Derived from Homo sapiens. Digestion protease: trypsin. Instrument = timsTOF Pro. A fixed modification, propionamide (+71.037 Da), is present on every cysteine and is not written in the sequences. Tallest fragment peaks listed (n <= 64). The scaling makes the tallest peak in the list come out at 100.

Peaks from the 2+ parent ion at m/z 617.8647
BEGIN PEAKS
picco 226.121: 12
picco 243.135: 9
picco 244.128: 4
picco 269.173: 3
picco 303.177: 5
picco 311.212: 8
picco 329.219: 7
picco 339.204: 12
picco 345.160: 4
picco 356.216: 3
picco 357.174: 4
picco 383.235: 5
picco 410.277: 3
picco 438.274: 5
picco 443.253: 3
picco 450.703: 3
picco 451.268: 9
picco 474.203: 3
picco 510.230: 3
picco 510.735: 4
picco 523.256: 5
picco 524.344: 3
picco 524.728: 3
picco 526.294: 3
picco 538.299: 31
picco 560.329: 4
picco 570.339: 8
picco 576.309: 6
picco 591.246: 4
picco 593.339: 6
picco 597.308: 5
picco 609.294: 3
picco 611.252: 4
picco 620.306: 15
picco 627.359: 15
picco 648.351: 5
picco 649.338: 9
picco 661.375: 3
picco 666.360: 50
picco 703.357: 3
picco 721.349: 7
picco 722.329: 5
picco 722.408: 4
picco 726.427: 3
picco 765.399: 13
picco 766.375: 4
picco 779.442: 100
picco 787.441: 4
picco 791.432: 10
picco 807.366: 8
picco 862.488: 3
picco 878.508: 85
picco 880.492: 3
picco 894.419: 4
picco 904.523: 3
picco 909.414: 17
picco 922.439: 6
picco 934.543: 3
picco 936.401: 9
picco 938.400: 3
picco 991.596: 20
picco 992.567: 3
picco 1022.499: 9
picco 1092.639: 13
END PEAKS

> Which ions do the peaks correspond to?
451.27	y3
538.30	y4
666.36	y5
779.44	y6
878.51	y7
991.60	y8
1092.64	y9
244.13	b3
648.35	y5-H2O
649.34	y5-NH3
226.12	b3-H2O
339.20	b4-H2O
438.27	b5-H2O

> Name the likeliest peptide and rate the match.
1. AATIVLQSYLR | 0.99

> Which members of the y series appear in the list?
y3, y4, y5, y6, y7, y8 and y9.

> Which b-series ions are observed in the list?
b3.

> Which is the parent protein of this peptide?
Unconventional myosin-Va (MYO5A, Q9Y4I1), residues 839 to 849.